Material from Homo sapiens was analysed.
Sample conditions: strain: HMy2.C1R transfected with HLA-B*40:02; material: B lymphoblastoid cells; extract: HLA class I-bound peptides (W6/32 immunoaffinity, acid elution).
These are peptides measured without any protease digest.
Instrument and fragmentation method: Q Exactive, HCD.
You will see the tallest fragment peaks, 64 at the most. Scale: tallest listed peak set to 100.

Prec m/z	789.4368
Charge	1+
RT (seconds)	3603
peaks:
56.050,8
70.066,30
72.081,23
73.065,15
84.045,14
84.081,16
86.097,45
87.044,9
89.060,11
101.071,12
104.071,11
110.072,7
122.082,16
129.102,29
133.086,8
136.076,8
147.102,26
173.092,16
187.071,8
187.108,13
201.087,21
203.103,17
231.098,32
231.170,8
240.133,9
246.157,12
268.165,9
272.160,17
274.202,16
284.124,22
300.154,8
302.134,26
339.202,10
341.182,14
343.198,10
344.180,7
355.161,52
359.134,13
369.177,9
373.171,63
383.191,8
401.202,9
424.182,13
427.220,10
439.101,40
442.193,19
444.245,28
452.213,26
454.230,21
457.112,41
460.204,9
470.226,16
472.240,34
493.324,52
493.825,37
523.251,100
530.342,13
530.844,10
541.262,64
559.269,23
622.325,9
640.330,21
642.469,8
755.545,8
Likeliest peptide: AETAVSVI
Match confidence: confident
Modified residues: none
Molecular formula: C34H60N8O13
Theoretical neutral mass: 788.4280 Da
Precursor mass error: +2.0 ppm
Intensity explained: 37%
Cleavages seen: 5 of 7
Taxon: Homo sapiens
Residues the ladder does not order: A1-E2, V7-I8
Annotated peaks: 72.081 immonium V; 84.045 immonium E-H2O; 86.097 immonium L/I; 173.092 a2; 201.087 b2; 231.170 y2; 272.160 int(TAV); 302.134 b3; 355.161 b4-H2O; 373.171 b4; 401.202 int(ETAV); 444.245 a5; 454.230 b5-H2O; 472.240 b5; 541.262 b6-H2O; 559.269 b6; 640.330 b7-H2O